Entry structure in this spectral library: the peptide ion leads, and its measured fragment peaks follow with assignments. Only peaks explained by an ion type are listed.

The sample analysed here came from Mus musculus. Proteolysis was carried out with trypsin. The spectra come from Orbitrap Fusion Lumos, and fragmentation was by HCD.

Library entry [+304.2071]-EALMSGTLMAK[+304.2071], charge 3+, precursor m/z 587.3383
104.053	21	M immonium
228.098	26	internal-SGT-H2O
246.109	4	internal-SGT
305.215	8	tag ion
434.258	11	b1
451.321	95	y1
505.295	25	b2
522.358	100	y2
590.386	5	a3
618.379	95	b3
653.399	66	y3
749.420	62	b4
766.482	11	y4
836.452	14	b5
875.461	5	b6-H2O
893.474	18	b6
966.527	5	a7
976.511	51	b7-H2O
994.522	24	b7
1089.595	4	b8-H2O
How sure: 99%

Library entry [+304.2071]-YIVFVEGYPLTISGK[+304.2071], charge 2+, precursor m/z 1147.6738
136.076	14	Y immonium
211.144	13	internal-PL
305.215	30	tag ion
440.284	34	a1
451.322	34	y1
468.278	100	b1
508.342	22	y2
553.371	17	a2
581.363	94	b2
595.374	51	y3
680.432	91	b3
708.458	17	y4
809.504	26	y5
827.501	73	b4
926.572	23	b5
1019.639	82	y7
1055.611	17	b6
1112.633	31	b7
How sure: 99%

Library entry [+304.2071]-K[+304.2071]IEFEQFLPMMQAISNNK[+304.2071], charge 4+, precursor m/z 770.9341
101.071	2	Q immonium
104.053	4	M immonium
120.081	11	F immonium
200.103	2	internal-QA
201.106	9	internal-PM-CO
202.082	3	internal-SN
229.101	16	internal-PM
260.107	5	internal-MQ
305.215	8	tag ion
331.144	3	internal-MQA
360.141	6	internal-PMM
369.262	2	b1^2
425.804	3	b2^2
451.321	17	y1
488.200	14	internal-PMMQ
490.326	10	b3^2
548.334	2	y2-NH3
559.237	7	internal-PMMQA
563.860	8	b4^2
565.364	17	y2
628.382	15	b5^2
662.381	4	y3-NH3
679.407	14	y3
692.411	69	b6^2
737.516	2	b1
748.426	2	y4-H2O
749.413	10	y4-NH3
756.939	3	b7-H2O^2
765.945	100	b7^2
813.479	3	b8-H2O^2
813.979	3	b8-NH3^2
822.487	94	b8^2
862.497	4	y5-NH3
871.013	6	b9^2
879.524	8	y5
933.538	3	y6-NH3
936.536	12	b10^2
950.561	4	y6
1530.879	2	b7
1643.968	4	b8
How sure: 99%

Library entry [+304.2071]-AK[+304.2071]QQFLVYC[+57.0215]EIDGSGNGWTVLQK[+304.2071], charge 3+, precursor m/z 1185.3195
451.321	52	y1
532.840	37	b4^2
579.378	50	y2
606.372	77	b5^2
662.916	100	b6^2
692.465	63	y3
712.451	54	b7^2
791.531	28	y4
793.984	17	b8^2
808.548	14	b2
892.573	42	y5
1324.823	19	b6
1395.897	14	a7
1423.895	18	b7
1586.956	15	b8
How sure: 99%